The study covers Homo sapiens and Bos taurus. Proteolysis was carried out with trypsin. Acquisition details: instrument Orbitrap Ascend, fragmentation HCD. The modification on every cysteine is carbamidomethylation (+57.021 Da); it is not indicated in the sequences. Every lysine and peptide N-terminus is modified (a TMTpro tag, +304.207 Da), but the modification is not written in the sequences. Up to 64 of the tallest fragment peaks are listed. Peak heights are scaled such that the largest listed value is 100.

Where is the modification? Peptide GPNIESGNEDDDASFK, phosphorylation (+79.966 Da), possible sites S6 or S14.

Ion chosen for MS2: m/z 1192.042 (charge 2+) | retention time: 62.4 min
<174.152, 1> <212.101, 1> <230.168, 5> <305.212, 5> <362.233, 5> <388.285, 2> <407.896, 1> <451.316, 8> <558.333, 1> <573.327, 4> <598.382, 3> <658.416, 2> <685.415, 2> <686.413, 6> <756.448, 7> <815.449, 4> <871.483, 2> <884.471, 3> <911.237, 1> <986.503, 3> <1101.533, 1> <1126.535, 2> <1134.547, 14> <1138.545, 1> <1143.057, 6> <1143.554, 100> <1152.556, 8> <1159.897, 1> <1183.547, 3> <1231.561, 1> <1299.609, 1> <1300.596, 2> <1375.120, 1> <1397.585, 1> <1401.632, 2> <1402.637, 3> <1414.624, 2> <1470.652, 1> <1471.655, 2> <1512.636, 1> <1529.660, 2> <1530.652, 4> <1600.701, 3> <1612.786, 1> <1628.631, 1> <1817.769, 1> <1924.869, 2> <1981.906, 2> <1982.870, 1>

The modification resides on S6; written in full, GPNIES[+79.9663]GNEDDDASFK. The ion evidence from y4 at 756.448, y5 at 871.483 and y6 at 986.503 matches a modified S6 and not a modification on S14.

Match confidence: secure, 99%
Peaks accounted for:
305.21 cleaved tag
362.23 b1
451.32 y1
573.33 b3
598.38 y2
658.42 a4
685.42 y3
686.41 b4
756.45 y4
815.45 b5
871.48 y5
884.47 b6-98
986.50 y6
1101.53 y7
1143.06 precursor-98^2
1299.61 b10-98
1397.59 b10
1401.63 y10
1402.64 y10 M+1
1414.62 b11-98
1470.65 y11-98
1471.66 y11-98 M+1
1529.66 b12-98
1600.70 b13-98